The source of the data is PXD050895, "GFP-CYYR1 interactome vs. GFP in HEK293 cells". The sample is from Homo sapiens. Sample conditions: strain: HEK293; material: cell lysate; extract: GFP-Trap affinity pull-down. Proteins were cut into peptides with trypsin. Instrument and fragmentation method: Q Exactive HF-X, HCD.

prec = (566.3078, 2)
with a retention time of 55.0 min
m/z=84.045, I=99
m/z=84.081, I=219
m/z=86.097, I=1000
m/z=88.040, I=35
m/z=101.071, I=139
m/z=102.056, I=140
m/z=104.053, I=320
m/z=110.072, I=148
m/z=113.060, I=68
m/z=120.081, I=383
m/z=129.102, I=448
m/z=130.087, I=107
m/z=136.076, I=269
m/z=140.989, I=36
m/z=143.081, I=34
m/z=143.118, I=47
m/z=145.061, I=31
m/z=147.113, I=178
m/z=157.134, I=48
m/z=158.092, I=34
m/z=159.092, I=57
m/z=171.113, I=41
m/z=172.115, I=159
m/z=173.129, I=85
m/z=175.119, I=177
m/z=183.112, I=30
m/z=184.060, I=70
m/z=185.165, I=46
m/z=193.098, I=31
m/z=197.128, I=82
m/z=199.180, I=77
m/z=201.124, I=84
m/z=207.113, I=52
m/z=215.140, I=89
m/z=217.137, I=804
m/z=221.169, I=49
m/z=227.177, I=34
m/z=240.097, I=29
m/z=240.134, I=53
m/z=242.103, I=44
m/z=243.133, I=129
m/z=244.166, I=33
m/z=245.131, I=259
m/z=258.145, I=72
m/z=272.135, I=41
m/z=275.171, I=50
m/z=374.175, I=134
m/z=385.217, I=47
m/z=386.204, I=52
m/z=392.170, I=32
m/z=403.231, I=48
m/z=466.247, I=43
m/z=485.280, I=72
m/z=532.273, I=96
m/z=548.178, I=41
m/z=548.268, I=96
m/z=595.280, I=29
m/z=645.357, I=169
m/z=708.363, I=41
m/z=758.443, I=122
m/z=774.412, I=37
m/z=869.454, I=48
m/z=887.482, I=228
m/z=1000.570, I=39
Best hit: MLEILEQQK
Conf.: 99%
Molecular formula: C49H86N12O16S
Theoretical neutral mass: 1130.6005 Da
Bond coverage: 8 of 8
Species: Homo sapiens
Measured neutral mass: 1130.601 Da
Annotation: 84.045 = imm(E-H2O), 84.081 = imm(K-NH3), 86.097 = imm(L/I), 101.071 = imm(Q), 102.056 = imm(E), 104.053 = imm(M), 129.102 = y(1)-H2O, 130.087 = y(1)-NH3, 147.113 = y(1), 199.180 = internal-IL-CO, 215.140 = internal-LE-CO, 217.137 = a(2), 227.177 = internal-IL, 243.133 = internal-LE, 245.131 = b(2), 258.145 = y(2)-NH3, 275.171 = y(2), 374.175 = b(3), 385.217 = y(3)-H2O, 386.204 = y(3)-NH3, 403.231 = y(3), 532.273 = y(4), 645.357 = y(5), 758.443 = y(6), 887.482 = y(7), 1000.570 = y(8)